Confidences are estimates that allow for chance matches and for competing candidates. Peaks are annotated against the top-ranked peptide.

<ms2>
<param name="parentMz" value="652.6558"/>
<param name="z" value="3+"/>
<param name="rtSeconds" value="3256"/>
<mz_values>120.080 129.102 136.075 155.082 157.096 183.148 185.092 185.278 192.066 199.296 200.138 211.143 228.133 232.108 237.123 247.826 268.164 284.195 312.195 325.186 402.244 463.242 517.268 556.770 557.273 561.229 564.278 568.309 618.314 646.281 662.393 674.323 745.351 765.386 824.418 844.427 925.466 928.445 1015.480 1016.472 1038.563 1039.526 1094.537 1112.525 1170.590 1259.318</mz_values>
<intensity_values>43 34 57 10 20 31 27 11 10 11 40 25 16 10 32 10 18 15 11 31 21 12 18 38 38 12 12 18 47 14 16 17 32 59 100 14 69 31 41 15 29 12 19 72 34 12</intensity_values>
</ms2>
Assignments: y3 402.244; y4 517.268; y5 618.314; y6 765.386; y7 928.445; y8 1015.480; y9 1112.525; y9²⁺ 556.770; b5 561.229; b6 674.323; b7 745.351; b8 844.427; y9-H2O 1094.537; PS-CO internal 157.096; PS internal 185.092; VQ-CO internal 200.138; VQ internal 228.133; AVP internal 268.164; VLA internal 284.195; imm. F 120.080; imm. Y 136.075; y9²⁺+i 557.273
Rank 1: VSDC(cam)VLAVPSYFTDVQR 99%
Modified residues: carbamidomethylation on C4; Formula: C86H134N22O28S; Theoretical neutral mass: 1954.9459 Da; Precursor error: -0.1 ppm; Share of listed intensity explained: 55%; Cleavages seen: 10 of 16; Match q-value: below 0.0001; Protein match: Heat shock protein 110 (hsp-110, Q05036); Protein positions: 139-155; Taxon: Caenorhabditis elegans; Order not shown by the fragments: V1-V5, V15-R17

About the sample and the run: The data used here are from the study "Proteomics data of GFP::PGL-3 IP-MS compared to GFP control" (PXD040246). Source organism: Caenorhabditis elegans. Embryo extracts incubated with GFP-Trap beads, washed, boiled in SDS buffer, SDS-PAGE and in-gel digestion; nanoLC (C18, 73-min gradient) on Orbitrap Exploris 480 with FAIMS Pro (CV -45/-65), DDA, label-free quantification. Digested with trypsin. Measured on Orbitrap Exploris 480 (HCD).